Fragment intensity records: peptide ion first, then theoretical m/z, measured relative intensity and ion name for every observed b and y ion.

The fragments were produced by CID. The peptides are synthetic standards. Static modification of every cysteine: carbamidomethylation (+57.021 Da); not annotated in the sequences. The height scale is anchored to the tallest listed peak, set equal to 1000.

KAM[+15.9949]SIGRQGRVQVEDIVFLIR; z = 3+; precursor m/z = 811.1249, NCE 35
pk 274.149 11 (b5^2)
pk 288.203 70 (y2)
pk 324.216 9 (y5^2)
pk 347.175 12 (b3)
pk 401.287 72 (y3)
pk 434.207 5 (b4)
pk 438.271 4 (y7^2)
pk 473.250 17 (b9^2)
pk 547.291 41 (b5)
pk 548.355 89 (y4)
pk 551.301 41 (b10^2)
pk 552.327 79 (y9^2)
pk 600.835 51 (b11^2)
pk 604.312 49 (b6)
pk 616.356 42 (y10^2)
pk 647.424 92 (y5)
pk 664.864 103 (b12^2)
pk 665.890 122 (y11^2)
pk 714.399 174 (b13^2)
pk 760.413 568 (b7)
pk 760.508 568 (y6)
pk 772.451 151 (y13^2)
pk 778.920 1000 (b14^2)
pk 836.433 453 (b15^2)
pk 836.481 453 (y14^2)
pk 875.535 202 (y7)
pk 888.472 99 (b8)
pk 892.975 57 (b16^2)
pk 914.531 114 (y15^2)
pk 942.510 143 (b17^2)
pk 943.042 143 (y16^2)
pk 999.584 72 (y17^2)
pk 1004.578 96 (y8)
pk 1016.044 142 (b18^2)
pk 1072.586 258 (b19^2)
pk 1101.595 9 (b10)
pk 1103.646 74 (y9)
pk 1116.618 67 (y19^2)
pk 1129.128 199 (b20^2)
pk 1152.136 51 (y20^2)
pk 1200.663 16 (b11)
pk 1231.704 38 (y10)
pk 1328.722 4 (b12)
pk 1330.773 61 (y11)

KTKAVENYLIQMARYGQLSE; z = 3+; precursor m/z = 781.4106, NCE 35
pk 230.150 2 (b2)
pk 235.092 42 (y2)
pk 329.200 5 (b6^2)
pk 348.177 40 (y3)
pk 358.245 8 (b3)
pk 386.222 12 (b7^2)
pk 429.282 7 (b4)
pk 462.233 20 (y8^2)
pk 467.753 9 (b8^2)
pk 476.235 24 (y4)
pk 524.295 29 (b9^2)
pk 527.753 11 (y9^2)
pk 528.350 34 (b5)
pk 533.257 30 (y5)
pk 580.837 80 (b10^2)
pk 591.782 27 (y10^2)
pk 644.867 110 (b11^2)
pk 648.324 23 (y11^2)
pk 657.393 41 (b6)
pk 696.320 115 (y6)
pk 710.387 120 (b12^2)
pk 745.905 89 (b13^2)
pk 771.436 20 (b7)
pk 786.398 4 (y13^2)
pk 823.956 410 (b14^2)
pk 843.419 8 (y14^2)
pk 852.421 100 (y7)
pk 905.488 289 (b15^2)
pk 907.941 22 (y15^2)
pk 923.458 135 (y8)
pk 933.998 255 (b16^2)
pk 934.499 255 (b8)
pk 957.475 19 (y16^2)
pk 992.993 10 (y17^2)
pk 998.028 939 (b17^2)
pk 1047.583 42 (b9)
pk 1054.499 1000 (y9)
pk 1054.570 1000 (b18^2)
pk 1098.086 163 (b19^2)
pk 1107.565 32 (y19^2)
pk 1160.667 35 (b10)
pk 1182.557 70 (y10)
pk 1288.726 10 (b11)
pk 1295.641 18 (y11)
pk 1408.725 1 (y12)
pk 1419.766 3 (b12)
pk 1490.804 1 (b13)

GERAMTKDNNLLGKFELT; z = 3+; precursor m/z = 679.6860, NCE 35
pk 233.150 56 (y2)
pk 273.129 3 (b5^2)
pk 319.181 2 (y5^2)
pk 343.172 96 (b3)
pk 347.692 3 (y6^2)
pk 362.192 12 (y3)
pk 387.700 14 (b7^2)
pk 404.234 4 (y7^2)
pk 414.210 50 (b4)
pk 445.213 123 (b8^2)
pk 502.235 100 (b9^2)
pk 509.261 32 (y4)
pk 545.250 207 (b5)
pk 559.256 256 (b10^2)
pk 574.819 23 (y10^2)
pk 615.798 490 (b11^2)
pk 632.333 91 (y11^2)
pk 637.356 88 (y5)
pk 646.298 400 (b6)
pk 672.340 62 (b12^2)
pk 694.377 324 (y6)
pk 696.380 57 (y12^2)
pk 700.851 230 (b13^2)
pk 746.904 32 (y13^2)
pk 764.899 522 (b14^2)
pk 774.393 192 (b7)
pk 807.461 639 (y7)
pk 812.424 97 (y14^2)
pk 838.433 250 (b15^2)
pk 847.943 38 (y15^2)
pk 889.420 174 (b8)
pk 902.954 1000 (b16^2)
pk 920.545 108 (y8)
pk 959.496 686 (b17^2)
pk 990.515 7 (y17^2)
pk 1003.463 47 (b9)
pk 1034.588 35 (y9)
pk 1117.505 13 (b10)
pk 1148.631 28 (y10)
pk 1230.590 18 (b11)
pk 1263.658 13 (y11)
pk 1343.674 12 (b12)
pk 1391.753 1 (y12)
pk 1400.695 6 (b13)
pk 1528.790 1 (b14)

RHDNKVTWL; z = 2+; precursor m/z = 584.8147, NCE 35
pk 262.122 1 (b4^2)
pk 294.167 35 (b2)
pk 318.181 58 (y2)
pk 326.170 20 (b5^2)
pk 375.704 9 (b6^2)
pk 409.194 116 (b3)
pk 419.229 56 (y3)
pk 426.228 46 (b7^2)
pk 438.235 15 (y7^2)
pk 519.267 1000 (b8^2)
pk 523.237 34 (b4)
pk 646.392 8 (y5)
pk 651.332 63 (b5)
pk 750.401 146 (b6)
pk 760.435 60 (y6)
pk 851.448 75 (b7)
pk 875.462 14 (y7)
pk 1012.521 9 (y8)
pk 1037.528 6 (b8)

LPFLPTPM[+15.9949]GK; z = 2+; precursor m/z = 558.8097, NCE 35
pk 204.134 4 (y2)
pk 211.144 46 (b2)
pk 323.665 69 (y6^2)
pk 351.170 1 (y3)
pk 358.213 363 (b3)
pk 380.207 2 (y7^2)
pk 448.222 69 (y4)
pk 453.741 13 (y8^2)
pk 471.297 328 (b4)
pk 502.268 368 (y9^2)
pk 568.349 5 (b5)
pk 646.323 1000 (y6)
pk 669.397 26 (b6)
pk 759.407 131 (y7)
pk 766.450 1 (b7)
pk 906.475 170 (y8)
pk 913.485 10 (b8)
pk 970.507 5 (b9)
pk 1003.528 19 (y9)

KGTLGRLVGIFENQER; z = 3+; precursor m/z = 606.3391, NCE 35
pk 175.119 9 (y1)
pk 186.124 8 (b2)
pk 229.142 1 (b5^2)
pk 273.635 2 (y4^2)
pk 287.171 2 (b3)
pk 304.162 9 (y2)
pk 307.193 4 (b6^2)
pk 338.156 4 (y5^2)
pk 363.735 5 (b7^2)
pk 400.255 7 (b4)
pk 411.691 24 (y6^2)
pk 413.269 22 (b8^2)
pk 432.220 13 (y3)
pk 441.780 11 (b9^2)
pk 457.277 4 (b5)
pk 468.233 5 (y7^2)
pk 496.743 3 (y8^2)
pk 498.322 27 (b10^2)
pk 546.263 85 (y4)
pk 546.278 85 (y9^2)
pk 571.856 35 (b11^2)
pk 613.378 6 (b6)
pk 636.377 31 (b12^2)
pk 675.306 70 (y5)
pk 680.870 22 (y11^2)
pk 693.399 14 (b13^2)
pk 709.381 137 (y12^2)
pk 726.462 6 (b7)
pk 757.428 9 (b14^2)
pk 765.923 96 (y13^2)
pk 816.447 179 (y14^2)
pk 822.374 157 (y6)
pk 825.531 14 (b8)
pk 844.958 1000 (y15^2)
pk 882.552 10 (b9)
pk 935.458 8 (y7)
pk 992.480 37 (y8)
pk 995.636 14 (b10)
pk 1091.548 4 (y9)
pk 1142.704 2 (b11)
pk 1204.632 3 (y10)
pk 1271.747 1 (b12)
pk 1360.733 1 (y11)
pk 1385.790 1 (b13)
pk 1513.849 1 (b14)

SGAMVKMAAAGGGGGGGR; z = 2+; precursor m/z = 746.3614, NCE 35
pk 216.098 35 (b3)
pk 232.140 4 (y2)
pk 289.162 7 (y3)
pk 323.157 4 (y9^2)
pk 346.183 99 (y4)
pk 347.138 113 (b4)
pk 394.194 8 (y11^2)
pk 403.205 30 (y5)
pk 424.212 8 (b9^2)
pk 446.207 186 (b5)
pk 460.226 76 (y6)
pk 488.241 130 (b11^2)
pk 517.248 125 (y7)
pk 523.762 169 (y13^2)
pk 545.263 11 (b13^2)
pk 573.296 93 (y14^2)
pk 574.269 497 (y8)
pk 574.302 497 (b6)
pk 602.284 26 (b15^2)
pk 638.816 53 (y15^2)
pk 645.306 359 (y9)
pk 659.306 14 (b17^2)
pk 674.335 57 (y16^2)
pk 702.845 53 (y17^2)
pk 705.342 297 (b7)
pk 716.343 458 (y10)
pk 776.379 153 (b8)
pk 787.381 564 (y11)
pk 847.416 160 (b9)
pk 918.421 1000 (y12)
pk 918.454 1000 (b10)
pk 975.475 64 (b11)
pk 1032.496 42 (b12)
pk 1046.516 490 (y13)
pk 1089.518 22 (b13)
pk 1145.584 85 (y14)
pk 1146.539 46 (b14)
pk 1203.561 7 (b15)
pk 1260.582 8 (b16)
pk 1276.625 8 (y15)
pk 1317.604 16 (b17)
pk 1347.662 4 (y16)

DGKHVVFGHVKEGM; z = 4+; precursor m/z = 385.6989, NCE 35
pk 150.058 136 (y1)
pk 151.079 14 (b3^2)
pk 173.056 33 (b2)
pk 179.764 9 (b5^3)
pk 207.080 44 (y2)
pk 219.608 160 (b4^2)
pk 234.120 4 (y6^3)
pk 253.127 9 (y7^3)
pk 269.143 123 (b5^2)
pk 282.147 157 (y5^2)
pk 301.151 43 (b3)
pk 302.150 25 (y8^3)
pk 318.677 307 (b6^2)
pk 326.503 648 (b9^3)
pk 335.173 85 (y9^3)
pk 336.122 71 (y3)
pk 350.676 431 (y6^2)
pk 359.526 65 (b10^3)
pk 368.195 463 (y10^3)
pk 379.187 25 (y7^2)
pk 392.211 45 (b7^2)
pk 402.224 103 (b11^3)
pk 413.882 235 (y11^3)
pk 438.210 412 (b4)
pk 445.239 148 (b12^3)
pk 475.587 1000 (y13^3)
pk 489.251 439 (b9^2)
pk 502.255 955 (y9^2)
pk 537.278 210 (b5)
pk 551.789 236 (y10^2)
pk 563.286 533 (y5)
pk 602.833 47 (b11^2)
pk 620.319 201 (y11^2)
pk 636.346 38 (b6)
pk 667.354 4 (b12^2)
pk 684.366 6 (y12^2)
pk 700.345 25 (y6)
pk 757.366 75 (y7)
pk 783.415 6 (b7)
pk 840.436 9 (b8)
pk 904.435 19 (y8)
pk 977.495 1 (b9)
pk 1003.503 1 (y9)
pk 1076.564 1 (b10)

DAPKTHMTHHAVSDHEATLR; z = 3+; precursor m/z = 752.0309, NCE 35
pk 257.137 11 (b5^2)
pk 288.203 5 (y2)
pk 363.698 122 (y6^2)
pk 389.251 16 (y3)
pk 391.187 8 (b7^2)
pk 412.219 10 (b4)
pk 421.212 10 (y7^2)
pk 460.288 180 (y4)
pk 464.728 65 (y8^2)
pk 510.240 34 (b9^2)
pk 513.267 117 (b5)
pk 514.262 52 (y9^2)
pk 549.781 218 (y10^2)
pk 578.769 291 (b10^2)
pk 589.330 136 (y5)
pk 614.288 348 (b11^2)
pk 618.310 683 (y11^2)
pk 650.326 199 (b6)
pk 663.822 435 (b12^2)
pk 686.839 188 (y12^2)
pk 726.389 688 (y6)
pk 737.363 356 (y13^2)
pk 764.852 110 (b14^2)
pk 781.366 41 (b7)
pk 802.884 418 (y14^2)
pk 833.381 127 (b15^2)
pk 841.416 180 (y7)
pk 871.413 812 (y15^2)
pk 882.414 67 (b8)
pk 897.902 155 (b16^2)
pk 921.937 1000 (y16^2)
pk 928.448 688 (y8)
pk 933.421 55 (b17^2)
pk 983.945 24 (b18^2)
pk 985.984 281 (y17^2)
pk 1019.473 235 (b9)
pk 1027.517 653 (y9)
pk 1034.511 200 (y18^2)
pk 1098.554 370 (y10)
pk 1156.532 34 (b10)
pk 1227.569 13 (b11)
pk 1235.613 44 (y11)
pk 1326.637 5 (b12)
pk 1372.672 15 (y12)
pk 1473.719 6 (y13)

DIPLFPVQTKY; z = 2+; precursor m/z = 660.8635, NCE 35
pk 229.118 10 (b2)
pk 310.176 15 (y2)
pk 326.171 10 (b3)
pk 368.205 1 (y6^2)
pk 411.224 14 (y3)
pk 439.255 17 (b4)
pk 441.740 3 (y7^2)
pk 498.282 1 (y8^2)
pk 539.282 9 (y4)
pk 546.808 1000 (y9^2)
pk 570.327 10 (b10^2)
pk 586.324 69 (b5)
pk 603.350 3 (y10^2)
pk 638.351 4 (y5)
pk 683.376 2 (b6)
pk 735.404 114 (y6)
pk 782.445 5 (b7)
pk 882.472 60 (y7)
pk 910.503 8 (b8)
pk 995.556 7 (y8)
pk 1011.551 18 (b9)
pk 1092.609 52 (y9)
pk 1139.646 10 (b10)
pk 1205.693 1 (y10)

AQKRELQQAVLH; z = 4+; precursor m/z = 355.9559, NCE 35
pk 110.071 16 (immonium H)
pk 135.084 1 (y2^2)
pk 156.077 91 (y1)
pk 184.618 30 (y3^2)
pk 200.103 11 (b2)
pk 220.137 26 (y4^2)
pk 242.813 1 (b6^3)
pk 269.161 182 (y2)
pk 284.166 35 (y5^2)
pk 285.500 155 (b7^3)
pk 307.174 14 (b5^2)
pk 328.186 672 (b8^3)
pk 328.198 672 (b3)
pk 363.716 18 (b6^2)
pk 368.229 783 (y3)
pk 384.888 30 (b10^3)
pk 422.582 4 (b11^3)
pk 427.746 262 (b7^2)
pk 439.266 260 (y4)
pk 469.259 10 (y8^2)
pk 484.299 39 (b4)
pk 491.775 1000 (b8^2)
pk 527.294 135 (b9^2)
pk 547.309 4 (y9^2)
pk 567.325 29 (y5)
pk 576.828 2 (b10^2)
pk 611.357 1 (y10^2)
pk 726.426 1 (b6)
pk 854.484 1 (b7)

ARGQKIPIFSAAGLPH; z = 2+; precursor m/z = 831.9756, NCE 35
pk 253.130 200 (y2)
pk 285.167 7 (b3)
pk 366.214 13 (y3)
pk 400.208 6 (y8^2)
pk 413.226 10 (b4)
pk 423.235 32 (y4)
pk 494.272 35 (y5)
pk 506.309 8 (b9^2)
pk 541.320 63 (b5)
pk 565.309 18 (y6)
pk 585.343 6 (b11^2)
pk 625.866 8 (y12^2)
pk 649.372 158 (b13^2)
pk 652.341 64 (y7)
pk 654.405 386 (b6)
pk 705.914 262 (b14^2)
pk 718.406 22 (y14^2)
pk 751.457 42 (b7)
pk 754.441 137 (b15^2)
pk 796.457 32 (y15^2)
pk 799.410 66 (y8)
pk 864.541 63 (b8)
pk 912.494 6 (y9)
pk 1009.547 331 (y10)
pk 1011.610 119 (b9)
pk 1098.642 25 (b10)
pk 1122.631 26 (y11)
pk 1169.679 50 (b11)
pk 1240.716 81 (b12)
pk 1250.726 4 (y12)
pk 1297.738 53 (b13)
pk 1378.784 4 (y13)
pk 1410.822 1000 (b14)
pk 1435.806 15 (y14)
pk 1507.874 18 (b15)
pk 1591.907 1 (y15)